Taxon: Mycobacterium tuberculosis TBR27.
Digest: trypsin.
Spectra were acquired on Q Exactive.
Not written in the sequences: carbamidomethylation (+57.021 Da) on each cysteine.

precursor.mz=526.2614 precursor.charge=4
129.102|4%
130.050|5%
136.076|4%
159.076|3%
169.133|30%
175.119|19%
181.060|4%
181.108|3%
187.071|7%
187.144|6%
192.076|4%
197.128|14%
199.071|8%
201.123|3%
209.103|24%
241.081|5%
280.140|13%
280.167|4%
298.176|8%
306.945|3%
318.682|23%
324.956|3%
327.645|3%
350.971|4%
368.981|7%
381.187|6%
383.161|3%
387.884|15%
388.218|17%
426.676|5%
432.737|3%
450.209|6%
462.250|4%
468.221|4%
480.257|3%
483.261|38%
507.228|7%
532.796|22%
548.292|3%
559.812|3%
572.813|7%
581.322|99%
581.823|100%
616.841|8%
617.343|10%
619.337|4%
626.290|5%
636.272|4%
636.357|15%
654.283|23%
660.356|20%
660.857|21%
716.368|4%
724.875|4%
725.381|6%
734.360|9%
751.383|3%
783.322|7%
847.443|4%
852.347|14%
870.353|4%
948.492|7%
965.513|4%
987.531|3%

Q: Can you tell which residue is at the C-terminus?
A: R, arginine.

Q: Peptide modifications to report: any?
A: Modifications to report: none.

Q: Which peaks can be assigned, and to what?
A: y1+ +R (175.119); y5+ (636.357); y5++ (318.682); y6+ +D (751.383); y7++ +I (432.737); y8+ +T (965.513); y8++ (483.261); y9++ +V (532.796); y10++ +P (581.322); y10+++ (387.884); y11++ +A (616.841); y12++ +S (660.356); y13++ +E (724.875); b2+ +AH (209.103); b3+ +A (280.140); b4+ +T (381.187); b5+ +S (468.221); b7+ +GE (654.283); b7++ (327.645); b8+ +E (783.322); b9+ +S (870.353); y4-NH3+ (548.292); y6-NH3+ (734.360); y7-NH3+ (847.443); y8-NH3+ (948.492); y10-NH3++ (572.813); y13-NH3++ (716.368); b5-H2O+ (450.209); b6-H2O+ (507.228); b7-H2O+ (636.272); b8-H2O++ (383.161); b9-H2O+ (852.347); b9-H2O++ (426.676); a2+ (181.108); a7+ (626.290); internal-SA (159.076); internal-PV-CO (169.133); internal-GE (187.071); internal-PV (197.128); internal-VT (201.123); internal-PVT-H2O (280.167); internal-PVT (298.176); internal-AAYR (462.250); immonium Y (136.076); y10+++ iso1 (388.218); y10++ iso1 (581.823); y11++ iso1 (617.343); y12++ iso1 (660.857); y13++ iso1 (725.381)

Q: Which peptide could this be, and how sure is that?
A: AHATSGEESAPVTIDAAYRR (prob. 0.99)